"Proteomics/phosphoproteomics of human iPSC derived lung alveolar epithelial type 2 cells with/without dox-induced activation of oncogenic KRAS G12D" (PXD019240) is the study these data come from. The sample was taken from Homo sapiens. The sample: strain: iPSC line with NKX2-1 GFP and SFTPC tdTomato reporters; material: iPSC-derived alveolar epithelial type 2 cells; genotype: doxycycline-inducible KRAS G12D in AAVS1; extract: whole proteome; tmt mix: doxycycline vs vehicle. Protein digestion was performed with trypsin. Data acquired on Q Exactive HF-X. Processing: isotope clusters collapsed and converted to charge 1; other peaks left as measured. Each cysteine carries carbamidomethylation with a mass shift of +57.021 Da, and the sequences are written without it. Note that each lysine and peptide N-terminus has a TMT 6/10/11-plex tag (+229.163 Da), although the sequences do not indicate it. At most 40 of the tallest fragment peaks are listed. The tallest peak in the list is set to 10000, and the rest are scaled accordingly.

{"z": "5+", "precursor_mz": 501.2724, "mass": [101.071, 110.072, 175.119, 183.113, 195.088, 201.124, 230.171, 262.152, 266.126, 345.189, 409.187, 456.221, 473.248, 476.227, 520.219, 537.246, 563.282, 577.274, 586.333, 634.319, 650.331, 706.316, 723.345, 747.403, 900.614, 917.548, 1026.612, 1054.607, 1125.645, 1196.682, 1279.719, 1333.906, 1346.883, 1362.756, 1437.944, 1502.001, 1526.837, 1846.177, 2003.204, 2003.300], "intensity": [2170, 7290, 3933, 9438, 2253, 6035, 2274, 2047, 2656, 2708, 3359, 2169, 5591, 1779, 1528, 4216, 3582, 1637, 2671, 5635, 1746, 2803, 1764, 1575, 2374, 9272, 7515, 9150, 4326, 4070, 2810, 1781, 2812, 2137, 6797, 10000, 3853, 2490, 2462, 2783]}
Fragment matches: 175.119 (y1 +R), 563.282 (y5), 634.319 (y6 +A), 747.403 (y7 +L), 917.548 (b4), 1054.607 (b5 +H), 1125.645 (b6 +A), 1196.682 (b7 +A), 1526.837 (b11), 1279.719 (b8-H2O), 1026.612 (a5), 101.071 (immonium Q), 110.072 (immonium H), 230.171 (whole tag)
Candidates:
  QSKDHAATTAGAASLAGGHHR - fairly high, 90%
PTMs: only the fixed ones
Calculated monoisotopic mass: 2501.3253 Da
Precursor mass error: +0.1 ppm
Bonds covered: 9 of 20
Source protein: General transcription factor IIE subunit 1 (GTF2E1, P29083)
Position in protein: 216-236
Observed mass: 2501.326 Da
Residues the ladder does not order: Q1-D4, T8-G11, A12-S14, G17-H20